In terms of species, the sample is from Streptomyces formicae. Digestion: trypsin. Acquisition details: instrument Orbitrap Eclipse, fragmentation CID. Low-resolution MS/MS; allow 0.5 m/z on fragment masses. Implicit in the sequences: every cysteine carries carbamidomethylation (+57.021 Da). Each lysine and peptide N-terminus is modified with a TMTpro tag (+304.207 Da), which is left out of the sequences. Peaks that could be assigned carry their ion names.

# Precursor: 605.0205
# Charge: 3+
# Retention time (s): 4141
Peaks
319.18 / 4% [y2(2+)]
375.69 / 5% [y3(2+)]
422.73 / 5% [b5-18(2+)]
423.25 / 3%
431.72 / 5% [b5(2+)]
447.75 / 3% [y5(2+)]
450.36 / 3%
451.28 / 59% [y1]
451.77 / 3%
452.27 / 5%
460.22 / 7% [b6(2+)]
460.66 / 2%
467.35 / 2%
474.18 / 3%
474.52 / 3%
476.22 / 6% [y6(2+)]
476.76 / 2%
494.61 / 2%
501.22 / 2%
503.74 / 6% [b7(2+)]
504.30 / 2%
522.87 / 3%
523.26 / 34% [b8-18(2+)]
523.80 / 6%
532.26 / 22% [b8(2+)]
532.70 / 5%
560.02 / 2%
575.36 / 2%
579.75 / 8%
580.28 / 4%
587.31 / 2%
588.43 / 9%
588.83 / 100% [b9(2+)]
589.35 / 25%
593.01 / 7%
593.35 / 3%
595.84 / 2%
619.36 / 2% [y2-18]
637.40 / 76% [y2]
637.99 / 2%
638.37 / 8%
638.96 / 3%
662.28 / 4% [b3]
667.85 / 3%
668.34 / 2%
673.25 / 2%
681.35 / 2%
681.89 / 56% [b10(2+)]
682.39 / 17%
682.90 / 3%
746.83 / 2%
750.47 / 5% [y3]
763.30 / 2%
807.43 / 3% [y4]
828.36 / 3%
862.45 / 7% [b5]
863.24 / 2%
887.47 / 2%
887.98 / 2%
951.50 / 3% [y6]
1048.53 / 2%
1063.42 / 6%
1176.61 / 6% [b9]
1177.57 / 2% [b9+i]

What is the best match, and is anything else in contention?
QTQTVGSGLWK, 99%

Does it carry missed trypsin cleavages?
There are none.